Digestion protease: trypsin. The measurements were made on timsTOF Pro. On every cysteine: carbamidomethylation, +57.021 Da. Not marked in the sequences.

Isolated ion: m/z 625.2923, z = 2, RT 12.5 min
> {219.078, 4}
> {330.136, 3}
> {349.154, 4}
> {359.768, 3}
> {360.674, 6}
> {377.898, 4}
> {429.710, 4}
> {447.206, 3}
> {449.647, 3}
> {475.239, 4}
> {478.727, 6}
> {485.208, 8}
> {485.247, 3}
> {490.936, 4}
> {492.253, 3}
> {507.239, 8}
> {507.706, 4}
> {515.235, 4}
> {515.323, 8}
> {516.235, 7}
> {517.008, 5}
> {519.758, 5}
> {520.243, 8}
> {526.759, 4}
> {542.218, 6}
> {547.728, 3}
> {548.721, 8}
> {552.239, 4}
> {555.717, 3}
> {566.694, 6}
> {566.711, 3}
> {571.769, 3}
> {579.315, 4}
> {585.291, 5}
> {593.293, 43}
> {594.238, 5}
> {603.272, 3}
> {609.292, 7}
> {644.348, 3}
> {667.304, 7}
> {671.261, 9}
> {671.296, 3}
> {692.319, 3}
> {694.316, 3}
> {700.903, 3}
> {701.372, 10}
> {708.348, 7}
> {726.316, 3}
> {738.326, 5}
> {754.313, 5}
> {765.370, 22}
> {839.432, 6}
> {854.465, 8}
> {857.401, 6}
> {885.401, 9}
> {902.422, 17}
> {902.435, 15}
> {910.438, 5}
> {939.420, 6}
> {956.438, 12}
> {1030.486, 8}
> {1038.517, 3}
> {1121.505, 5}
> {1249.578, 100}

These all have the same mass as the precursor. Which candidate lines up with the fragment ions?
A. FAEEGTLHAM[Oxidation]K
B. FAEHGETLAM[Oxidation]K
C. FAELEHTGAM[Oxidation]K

FAEHGETLAM[Oxidation]K, choice B. For the b and y ions, the match counts are 6 for A, 10 for B and 6 for C.

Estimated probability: 99%
Assigned peaks: b3-H2O+ = 330.136 | b9++ = 478.727 | b4+ = 485.208 | y9-H2O++ = 507.239 | y9++ = 516.235 | b10++ = 552.239 | y5+ = 579.315 | precursor-CH4SO++ = 593.293 | b6+ = 671.261 | y7-CH4SO+ = 701.372 | y6+ = 708.348 | b7-H2O+ = 754.313 | y7+ = 765.370 | a8+ = 857.401 | b8+ = 885.401 | y8+ = 902.435 | b9+ = 956.438 | y10-CH4SO+ = 1038.517 | precursor+ = 1249.578